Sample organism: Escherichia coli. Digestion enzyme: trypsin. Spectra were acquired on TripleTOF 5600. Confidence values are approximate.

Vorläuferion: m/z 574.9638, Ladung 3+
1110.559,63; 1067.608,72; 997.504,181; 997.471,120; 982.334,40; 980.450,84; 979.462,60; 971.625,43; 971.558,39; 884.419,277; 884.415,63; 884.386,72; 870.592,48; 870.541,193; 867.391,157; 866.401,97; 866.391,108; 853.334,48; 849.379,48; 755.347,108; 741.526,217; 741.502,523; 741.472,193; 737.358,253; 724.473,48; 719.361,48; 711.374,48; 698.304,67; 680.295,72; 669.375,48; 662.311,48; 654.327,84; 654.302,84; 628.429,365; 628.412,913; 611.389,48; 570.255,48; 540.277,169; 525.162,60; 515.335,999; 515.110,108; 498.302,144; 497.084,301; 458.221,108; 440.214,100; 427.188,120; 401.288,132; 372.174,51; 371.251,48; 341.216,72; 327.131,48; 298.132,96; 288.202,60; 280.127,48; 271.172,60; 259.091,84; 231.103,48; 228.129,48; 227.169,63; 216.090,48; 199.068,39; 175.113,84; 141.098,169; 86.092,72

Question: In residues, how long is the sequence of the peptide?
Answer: 14 residues long.

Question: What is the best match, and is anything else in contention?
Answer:
* S[Phospho]VEELNTELLNLLR, probability 99%

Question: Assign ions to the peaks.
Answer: int EE 259.091, y2-NH3 271.172, y2 288.202, int LLN 341.216, y6²⁺ 371.251, int EEL 372.174, y3 401.288, b4-H3PO4 427.188, int ELNT 458.221, y4-NH3 498.302, y4 515.335, b4 525.162, b5-H3PO4 540.277, y5-NH3 611.389, y5 628.412, b6-H3PO4 654.302, y6-NH3 724.473, y6 741.502, b7-H3PO4 755.347, b7 853.334, y7 870.541, b8-H3PO4 884.386, b9-H3PO4 997.471, y9-H2O 1067.608, b10-H3PO4 1110.559

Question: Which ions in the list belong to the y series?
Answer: y2, y3, y4, y5, y6 and y7.